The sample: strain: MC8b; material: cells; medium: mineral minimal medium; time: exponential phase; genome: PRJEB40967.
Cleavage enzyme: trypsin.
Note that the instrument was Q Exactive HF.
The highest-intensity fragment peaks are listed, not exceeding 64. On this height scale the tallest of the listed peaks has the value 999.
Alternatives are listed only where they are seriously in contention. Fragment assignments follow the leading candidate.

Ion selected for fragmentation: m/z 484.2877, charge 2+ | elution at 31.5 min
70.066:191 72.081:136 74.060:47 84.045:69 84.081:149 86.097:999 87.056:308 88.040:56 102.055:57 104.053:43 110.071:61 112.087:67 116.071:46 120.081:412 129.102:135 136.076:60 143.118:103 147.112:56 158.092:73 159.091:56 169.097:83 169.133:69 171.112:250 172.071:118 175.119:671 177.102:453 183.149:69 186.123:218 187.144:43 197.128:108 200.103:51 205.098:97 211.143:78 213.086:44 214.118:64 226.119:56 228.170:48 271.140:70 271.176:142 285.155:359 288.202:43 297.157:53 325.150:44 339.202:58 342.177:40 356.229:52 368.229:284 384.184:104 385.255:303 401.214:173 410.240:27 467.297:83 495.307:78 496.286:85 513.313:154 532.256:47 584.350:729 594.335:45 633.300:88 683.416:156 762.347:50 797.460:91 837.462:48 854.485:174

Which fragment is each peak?
175.119 = y1 +R, 288.202 = y2 +L, 385.255 = y3 +P, 513.313 = y4 +Q, 584.350 = y5 +A, 683.416 = y6 +V, 797.460 = y7 +N, 854.485 = y8 +G, 171.112 = b2 +LG, 285.155 = b3 +N, 158.092 = y1-NH3, 271.176 = y2-NH3, 368.229 = y3-NH3, 496.286 = y4-NH3, 837.462 = y8-NH3, 143.118 = a2, 172.071 = internal GN, 183.149 = internal PL-CO, 186.123 = internal NV-CO, 200.103 = internal AQ, 211.143 = internal PL, 214.118 = internal NV, 226.119 = internal QP, 271.140 = internal GNV, 297.157 = internal AQP, 339.202 = internal QPL, 342.177 = internal GNVA, 410.240 = internal AQPL, 70.066 = immonium P, 72.081 = immonium V, 84.045 = immonium Q-NH3, 86.097 = immonium L/I, 87.056 = immonium N, 112.087 = immonium R-NH3

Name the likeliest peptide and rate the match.
LGNVAQPLR
Confidence: 0.99
Could also be: nothing close

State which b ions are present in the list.
b2 and b3.

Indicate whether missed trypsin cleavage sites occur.
There are none.

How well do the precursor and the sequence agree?
Error in ppm: -0.2 (calculated m/z 484.2878).